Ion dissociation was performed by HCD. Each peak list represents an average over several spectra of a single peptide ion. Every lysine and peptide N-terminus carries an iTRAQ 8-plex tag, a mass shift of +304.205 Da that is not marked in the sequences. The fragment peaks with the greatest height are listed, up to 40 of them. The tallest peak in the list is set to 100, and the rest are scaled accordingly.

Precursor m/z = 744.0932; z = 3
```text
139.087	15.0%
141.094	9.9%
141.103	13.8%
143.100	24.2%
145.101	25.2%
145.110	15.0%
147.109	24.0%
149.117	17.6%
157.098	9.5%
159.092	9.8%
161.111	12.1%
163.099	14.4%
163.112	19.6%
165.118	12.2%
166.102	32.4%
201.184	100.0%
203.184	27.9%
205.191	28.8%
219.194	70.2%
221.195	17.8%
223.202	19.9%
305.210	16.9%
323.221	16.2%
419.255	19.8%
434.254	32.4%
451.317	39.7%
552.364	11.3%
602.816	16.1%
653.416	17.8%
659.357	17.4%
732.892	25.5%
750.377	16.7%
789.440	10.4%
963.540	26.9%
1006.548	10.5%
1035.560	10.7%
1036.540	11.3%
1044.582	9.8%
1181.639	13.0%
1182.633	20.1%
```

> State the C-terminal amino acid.
It is lysine (K).

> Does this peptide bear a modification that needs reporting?
Modifications to report: none.

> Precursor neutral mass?
That works out to 2229.258 Da: (m/z − 1.00728) × 3.

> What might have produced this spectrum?
NASVNREELFITTK (confident, 99%)

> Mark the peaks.
451.317,y1
732.892,b10^2+
419.255,b1
653.416,y3
659.357,b9^2+
305.210,cleaved tag
602.816,b8^2+
552.364,y2
789.440,b11^2+

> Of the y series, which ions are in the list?
y1, y2 and y3.

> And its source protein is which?
Methylglyoxal reductase DkgA (dkgA, Q46857), residues 63 to 76.

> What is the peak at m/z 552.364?
m/z 552.364 is labelled y2, which refers to the last 2 residues (TK), charge 1+.

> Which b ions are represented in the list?
b1, b8, b9, b10 and b11.